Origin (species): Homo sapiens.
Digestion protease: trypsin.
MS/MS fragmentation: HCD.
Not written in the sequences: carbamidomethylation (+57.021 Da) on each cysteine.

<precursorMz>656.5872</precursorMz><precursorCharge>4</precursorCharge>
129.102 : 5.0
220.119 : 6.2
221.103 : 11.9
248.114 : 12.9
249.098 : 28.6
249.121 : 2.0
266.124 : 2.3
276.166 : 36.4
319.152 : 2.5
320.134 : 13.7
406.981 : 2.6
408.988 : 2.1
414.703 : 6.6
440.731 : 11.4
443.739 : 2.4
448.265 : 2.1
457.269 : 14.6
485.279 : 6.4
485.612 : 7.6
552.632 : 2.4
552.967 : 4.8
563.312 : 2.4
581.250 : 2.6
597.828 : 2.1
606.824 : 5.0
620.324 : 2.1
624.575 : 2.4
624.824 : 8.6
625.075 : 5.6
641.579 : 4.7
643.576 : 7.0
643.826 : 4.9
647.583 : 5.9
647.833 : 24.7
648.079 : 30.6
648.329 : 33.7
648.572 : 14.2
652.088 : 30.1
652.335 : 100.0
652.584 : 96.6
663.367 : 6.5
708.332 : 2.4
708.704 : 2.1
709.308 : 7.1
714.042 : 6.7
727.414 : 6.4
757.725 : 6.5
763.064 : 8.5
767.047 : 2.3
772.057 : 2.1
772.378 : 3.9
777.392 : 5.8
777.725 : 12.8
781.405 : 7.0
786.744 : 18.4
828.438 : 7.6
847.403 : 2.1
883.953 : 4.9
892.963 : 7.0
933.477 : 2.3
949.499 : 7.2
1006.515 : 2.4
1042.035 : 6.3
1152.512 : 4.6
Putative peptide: QHAFNQLESDKLSPDRPIRDTR 99%
Modified residues: none; Error: -2.5 ppm; Explained intensity: 64%; Backbone bonds with an ion: 13 of 21; Protein's organism: Homo sapiens; Residues whose order the peaks leave open: N5-Q6, S9-D10, P14-D15, R16-D20, T21-R22
Peak annotations: 276.166 (y2); 457.269 (y7(2+)); 563.312 (y9(2+)); 606.824 (y10(2+)); 663.367 (y11(2+)); 727.414 (y12(2+)); 485.279 (y12(3+)); 828.438 (y14(2+)); 552.632 (y14(3+)); 892.963 (y15(2+)); 949.499 (y16(2+)); 714.042 (y18(3+)); 763.064 (y19(3+)); 786.744 (y20(3+)); 624.575 (y21(4+)); 266.124 (b2); 448.265 (y7-H2O(2+)); 883.953 (y15-H2O(2+)); 248.114 (b2-H2O); 249.098 (b2-NH3); 319.152 (b3-H2O); 320.134 (b3-NH3); 581.250 (b5-NH3); 709.308 (b6-NH3); 1152.512 (b10-H2O); 652.088 (precursor-H2O(4+)); 652.335 (precursor-NH3(4+)); 485.612 (y12(3+) 13C); 552.967 (y14(3+) 13C); 652.584 (precursor-NH3(4+) 13C)